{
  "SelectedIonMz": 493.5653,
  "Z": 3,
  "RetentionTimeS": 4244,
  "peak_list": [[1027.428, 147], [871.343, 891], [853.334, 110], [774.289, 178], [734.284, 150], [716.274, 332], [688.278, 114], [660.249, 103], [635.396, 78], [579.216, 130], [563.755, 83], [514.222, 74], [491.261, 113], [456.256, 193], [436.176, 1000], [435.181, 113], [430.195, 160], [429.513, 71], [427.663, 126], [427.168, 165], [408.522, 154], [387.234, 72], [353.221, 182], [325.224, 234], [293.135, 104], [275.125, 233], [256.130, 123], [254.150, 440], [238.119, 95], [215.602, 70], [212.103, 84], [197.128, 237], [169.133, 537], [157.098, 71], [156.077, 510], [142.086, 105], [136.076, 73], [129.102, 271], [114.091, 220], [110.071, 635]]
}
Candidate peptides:
* [+27.9949]-LNPVGVPNDDHHH (85%)
* anything else (15%)
Modified residues: formylation on the N-terminus | Elemental formula: C63H91N21O21 | Monoisotopic mass: 1477.6698 Da | Error: +2.9 ppm | Bond coverage: 10 of 12 | Protein: Cytochrome c oxidase subunit 4, mitochondrial (COX4, P04037) | Location: 143-155 | Organism: Saccharomyces cerevisiae | Measured neutral mass: 1477.674 Da
Peak annotations:
156.08  y1
293.14  y2
430.20  y3
215.60  y3²⁺
660.25  y5
774.29  y6
871.34  y7
436.18  y7²⁺
1027.43  y9
514.22  y9²⁺
563.76  y10²⁺
408.52  y11³⁺
142.09  b1
256.13  b2
275.13  y2-H2O
853.33  y7-H2O
427.17  y7-H2O²⁺
427.66  y7-NH3²⁺
238.12  b2-H2O
491.26  b5-H2O
114.09  a1
129.10  int VG-CO
157.10  int VG
169.13  int PV-CO
197.13  int PV
212.10  int NP
254.15  int PVG
353.22  int PVGV
579.22  int PNDDH
716.27  int PNDDHH
110.07  imm. H

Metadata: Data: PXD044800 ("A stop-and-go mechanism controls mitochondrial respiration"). Species: Saccharomyces cerevisiae. The study asks how assembly of respiratory complex IV and ATP synthase (complex V) is coordinated in yeast mitochondria, identifying the protein Mra1 as a brake on complex IV assembly. Mitochondria from wild-type and knockout yeast were analysed by complexome profiling (blue-native gel slices) and by differential label-free proteomics of triplicate mitochondrial preparations. Sample conditions: material: mitochondria. The digesting enzyme was trypsin. The data come from Orbitrap Exploris 480.